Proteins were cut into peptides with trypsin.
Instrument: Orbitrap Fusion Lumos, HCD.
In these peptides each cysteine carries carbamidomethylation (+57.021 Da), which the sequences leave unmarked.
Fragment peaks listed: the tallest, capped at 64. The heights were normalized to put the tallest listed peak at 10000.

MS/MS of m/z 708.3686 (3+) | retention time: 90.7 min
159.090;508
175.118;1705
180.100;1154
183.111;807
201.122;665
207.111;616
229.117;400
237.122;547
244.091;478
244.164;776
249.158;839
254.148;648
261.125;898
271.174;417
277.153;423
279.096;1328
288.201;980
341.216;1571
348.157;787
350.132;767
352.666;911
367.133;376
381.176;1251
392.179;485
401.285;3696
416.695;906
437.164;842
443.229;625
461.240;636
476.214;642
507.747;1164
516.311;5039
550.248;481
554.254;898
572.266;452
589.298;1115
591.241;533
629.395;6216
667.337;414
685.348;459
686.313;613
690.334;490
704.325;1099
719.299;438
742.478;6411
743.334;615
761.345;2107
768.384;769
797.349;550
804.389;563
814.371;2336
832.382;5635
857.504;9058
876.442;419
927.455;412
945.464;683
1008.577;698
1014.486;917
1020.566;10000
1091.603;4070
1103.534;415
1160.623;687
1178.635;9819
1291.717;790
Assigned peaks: y1 = 175.118, y2 = 288.201, y3 = 401.285, y4 = 516.311, y5 = 629.395, y6 = 742.478, y7 = 857.504, y8 = 1020.566, y9 = 1091.603, y10 = 1178.635, y11 = 1291.717, b2 = 261.125, b3 = 348.157, b4 = 461.240, b5 = 589.298, b6 = 704.325, b7 = 761.345, b8 = 832.382, b9 = 945.464, b11 = 1103.534, y2-NH3 = 271.174, y10-H2O = 1160.623, b4-H2O = 443.229, b5-NH3 = 572.266, b6-H2O = 686.313, b7-H2O = 743.334, b8-CH4SO = 768.384, b8-H2O = 814.371, b9-H2O = 927.455, b10-H2O = 1014.486, a8 = 804.389, internal SL-H2O = 183.111, internal SL = 201.122, internal DL = 229.117, internal QD = 244.091, internal YD = 279.096, internal AYD = 350.132, internal YDL = 392.179, internal SAYD = 437.164, internal M(ox)SLQ = 476.214
Sequences that fit:
1. LM(ox)SLQDGAISAYDLLDLLR - 0.99
Modifications: oxidation on M2 | Elemental formula: C93H155N23O31S | Share of listed intensity explained: 83% | Backbone bonds with an ion: 17 of 18